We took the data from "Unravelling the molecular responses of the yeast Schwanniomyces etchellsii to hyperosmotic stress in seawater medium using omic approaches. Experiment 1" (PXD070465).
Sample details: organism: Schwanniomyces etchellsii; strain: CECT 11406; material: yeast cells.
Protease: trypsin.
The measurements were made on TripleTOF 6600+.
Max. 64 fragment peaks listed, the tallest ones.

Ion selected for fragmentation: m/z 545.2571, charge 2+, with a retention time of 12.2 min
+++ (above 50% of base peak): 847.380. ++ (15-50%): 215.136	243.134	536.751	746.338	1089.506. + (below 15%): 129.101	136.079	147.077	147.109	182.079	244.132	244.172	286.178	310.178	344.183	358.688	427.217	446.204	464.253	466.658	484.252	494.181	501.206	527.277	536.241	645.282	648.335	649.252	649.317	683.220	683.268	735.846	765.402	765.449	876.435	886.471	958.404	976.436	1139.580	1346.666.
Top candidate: LETTGYDKY, very high, 99%
Calculated mass: 1088.5026 Da | Precursor mass error: -2.7 ppm | Matched intensity: 63% | Backbone bonds with an ion: 6 of 8 | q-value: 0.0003 | Residues the ladder does not order: G5-D7
What each peak is:
y(1) 182.079
a(2) 215.136
b(2) 243.134
y(2) 310.178
b(3) 344.183
b(4)-H2O 427.217
b(8)-NH3 2+ 446.204
p-NH3 2+ 536.751
y(5) 645.282
y(6) 746.338
y(7) 847.380
y(8)-H2O 958.404
y(8) 976.436
p 1089.506